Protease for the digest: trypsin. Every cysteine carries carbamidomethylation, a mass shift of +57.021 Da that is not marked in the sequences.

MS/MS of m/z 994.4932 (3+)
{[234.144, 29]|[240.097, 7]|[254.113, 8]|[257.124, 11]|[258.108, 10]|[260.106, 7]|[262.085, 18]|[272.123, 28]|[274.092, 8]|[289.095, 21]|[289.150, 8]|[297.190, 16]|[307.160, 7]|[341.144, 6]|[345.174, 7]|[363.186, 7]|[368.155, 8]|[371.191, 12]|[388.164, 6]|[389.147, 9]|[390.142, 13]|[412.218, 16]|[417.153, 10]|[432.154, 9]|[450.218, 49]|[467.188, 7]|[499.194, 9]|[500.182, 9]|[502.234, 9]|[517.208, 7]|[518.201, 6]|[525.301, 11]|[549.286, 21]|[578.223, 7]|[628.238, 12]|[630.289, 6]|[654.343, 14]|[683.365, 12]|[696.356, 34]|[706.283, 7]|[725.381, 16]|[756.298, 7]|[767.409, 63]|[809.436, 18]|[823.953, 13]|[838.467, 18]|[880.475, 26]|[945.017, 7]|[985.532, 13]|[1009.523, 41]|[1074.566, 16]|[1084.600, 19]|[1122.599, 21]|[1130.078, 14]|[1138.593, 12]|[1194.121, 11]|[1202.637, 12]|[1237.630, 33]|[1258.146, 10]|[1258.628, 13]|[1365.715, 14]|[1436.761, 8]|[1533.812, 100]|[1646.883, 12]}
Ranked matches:
1. STTCQQQMQELLPAKDIEALFVSESK	0.99
Modifications: only the fixed ones
Molecular formula: C127H209N33O45S2
Calculated monoisotopic mass: 2980.4522 Da
Share of listed intensity explained: 82%
Interpreted peaks:
234.144: y2
240.097: int(QE-H2O)
257.124: int(QQ)
258.108: int(QE)
260.106: int(QM)
262.085: int(TC)
272.123: b3-H2O
289.095: int(CQ)
297.190: int(PAK)
345.174: y3-H2O
363.186: y3
371.191: int(QEL)
388.164: int(QQM)
389.147: int(MQE)
390.142: int(TCQ)
412.218: int(PAKD)
417.153: int(CQQ)
432.154: b4-H2O
450.218: y4
502.234: int(MQEL)
517.208: int(QMQE)
518.201: int(TCQQ)
525.301: int(PAKDI)
549.286: y5
578.223: b5
654.343: int(PAKDIE)
683.365: y12++
696.356: y6
706.283: b6
767.409: y14++
809.436: y7
823.953: y15++
880.475: y8
945.017: y17++
1009.523: y9
1074.566: y19++
1122.599: y10
1130.078: y20-NH3++
1138.593: y20++
1194.121: y21-NH3++
1237.630: y11
1258.146: y22-NH3++
1365.715: y12
1436.761: y13
1533.812: y14
1646.883: y15